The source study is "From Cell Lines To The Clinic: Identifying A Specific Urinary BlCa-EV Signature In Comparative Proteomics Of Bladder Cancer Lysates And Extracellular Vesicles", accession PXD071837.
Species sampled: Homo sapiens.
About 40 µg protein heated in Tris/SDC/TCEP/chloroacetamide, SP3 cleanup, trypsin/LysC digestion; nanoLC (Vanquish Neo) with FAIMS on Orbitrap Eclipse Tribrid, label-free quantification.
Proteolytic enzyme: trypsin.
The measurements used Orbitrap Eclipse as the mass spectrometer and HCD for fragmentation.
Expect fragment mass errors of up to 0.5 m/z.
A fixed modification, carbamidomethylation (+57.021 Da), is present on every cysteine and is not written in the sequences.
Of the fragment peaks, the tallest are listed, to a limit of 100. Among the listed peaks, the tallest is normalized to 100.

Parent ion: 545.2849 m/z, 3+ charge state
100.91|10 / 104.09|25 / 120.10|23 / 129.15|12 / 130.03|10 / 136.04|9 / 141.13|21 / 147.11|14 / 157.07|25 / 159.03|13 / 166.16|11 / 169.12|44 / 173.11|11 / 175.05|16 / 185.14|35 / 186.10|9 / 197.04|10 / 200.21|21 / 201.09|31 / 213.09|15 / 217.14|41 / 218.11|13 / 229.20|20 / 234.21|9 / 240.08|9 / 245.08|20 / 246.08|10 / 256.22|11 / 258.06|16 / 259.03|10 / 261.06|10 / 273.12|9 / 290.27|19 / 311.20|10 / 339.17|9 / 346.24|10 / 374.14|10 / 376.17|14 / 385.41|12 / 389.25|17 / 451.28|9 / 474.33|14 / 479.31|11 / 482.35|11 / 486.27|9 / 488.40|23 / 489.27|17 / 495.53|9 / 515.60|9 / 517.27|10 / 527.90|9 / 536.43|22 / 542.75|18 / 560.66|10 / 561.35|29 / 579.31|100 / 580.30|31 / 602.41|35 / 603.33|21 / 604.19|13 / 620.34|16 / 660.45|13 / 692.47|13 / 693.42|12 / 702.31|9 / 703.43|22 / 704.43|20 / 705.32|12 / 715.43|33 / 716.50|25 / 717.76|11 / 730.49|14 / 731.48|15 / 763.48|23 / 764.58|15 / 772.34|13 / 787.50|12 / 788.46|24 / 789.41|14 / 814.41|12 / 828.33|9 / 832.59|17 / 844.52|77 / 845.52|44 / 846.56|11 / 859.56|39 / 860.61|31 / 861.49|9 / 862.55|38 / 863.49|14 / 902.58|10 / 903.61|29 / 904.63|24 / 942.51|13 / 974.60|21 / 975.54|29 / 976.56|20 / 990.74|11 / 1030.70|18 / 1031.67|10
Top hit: GSMEQAPAVALPPTHK
Certainty: 99%
Theoretical neutral mass: 1632.8294 Da
Explained intensity: 19%
Species: Homo sapiens
Observed mass: 1632.833 Da
Annotation: immonium M 104.09 | y1 147.11 | y3 385.41 | y4 482.35 | y5 579.31 | y5 M+1 580.30 | y6 692.47 | y7 763.48 | y7 M+1 764.58 | b8 772.34 | y8 862.55 | y8 M+1 863.49 | b10 942.51 | y10 1030.70 | y10 M+1 1031.67